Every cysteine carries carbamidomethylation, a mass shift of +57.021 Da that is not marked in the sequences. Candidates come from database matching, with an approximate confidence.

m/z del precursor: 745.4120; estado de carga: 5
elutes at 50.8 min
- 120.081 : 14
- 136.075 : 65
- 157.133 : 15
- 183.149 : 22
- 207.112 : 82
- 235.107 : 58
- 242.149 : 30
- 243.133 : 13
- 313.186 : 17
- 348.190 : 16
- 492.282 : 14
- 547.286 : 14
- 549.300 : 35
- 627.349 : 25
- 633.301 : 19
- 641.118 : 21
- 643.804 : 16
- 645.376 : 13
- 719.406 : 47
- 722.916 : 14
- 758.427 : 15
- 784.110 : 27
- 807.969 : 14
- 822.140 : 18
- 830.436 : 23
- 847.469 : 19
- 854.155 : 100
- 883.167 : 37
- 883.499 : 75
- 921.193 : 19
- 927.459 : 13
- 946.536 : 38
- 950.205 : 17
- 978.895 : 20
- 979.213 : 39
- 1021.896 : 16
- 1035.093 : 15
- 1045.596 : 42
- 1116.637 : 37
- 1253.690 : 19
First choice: AYLQALESSLSPLSTTAREPLKLHAVVQGLGPTFK
Confidence: 0.90
Modified residues: none
Explained intensity: 75%
Backbone bonds with an ion: 15 of 34
Protein match: BBSome complex member BBS1 (BBS1, Q8NFJ9)
Taxon: Homo sapiens
Measured neutral mass: 3722.024 Da
Ion assignments:
- 120.081 : 14 (immonium F)
- 136.075 : 65 (immonium Y)
- 157.133 : 15 (?)
- 183.149 : 22 (?)
- 207.112 : 82 (a2)
- 235.107 : 58 (b2)
- 242.149 : 30 (LQ internal)
- 243.133 : 13 (LE internal)
- 313.186 : 17 (LQA internal)
- 348.190 : 16 (b3)
- 492.282 : 14 (y4)
- 547.286 : 14 (b5)
- 549.300 : 35 (y5)
- 627.349 : 25 (y12 2+)
- 633.301 : 19 (?)
- 641.118 : 21 (?)
- 643.804 : 16 (?)
- 645.376 : 13 (?)
- 719.406 : 47 (y7)
- 722.916 : 14 (?)
- 758.427 : 15 (?)
- 784.110 : 27 (y22 3+)
- 807.969 : 14 (?)
- 822.140 : 18 (?)
- 830.436 : 23 (y8-NH3)
- 847.469 : 19 (y8)
- 854.155 : 100 (y24 3+)
- 883.167 : 37 (y25 3+)
- 883.499 : 75 (y25 3+ iso1)
- 921.193 : 19 (?)
- 927.459 : 13 (?)
- 946.536 : 38 (y9)
- 950.205 : 17 (?)
- 978.895 : 20 (?)
- 979.213 : 39 (?)
- 1021.896 : 16 (y29 3+)
- 1035.093 : 15 (?)
- 1045.596 : 42 (y10)
- 1116.637 : 37 (y11)
- 1253.690 : 19 (y12)

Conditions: The biological source of the sample is Homo sapiens. The protease here was trypsin. Fragmentation used: HCD.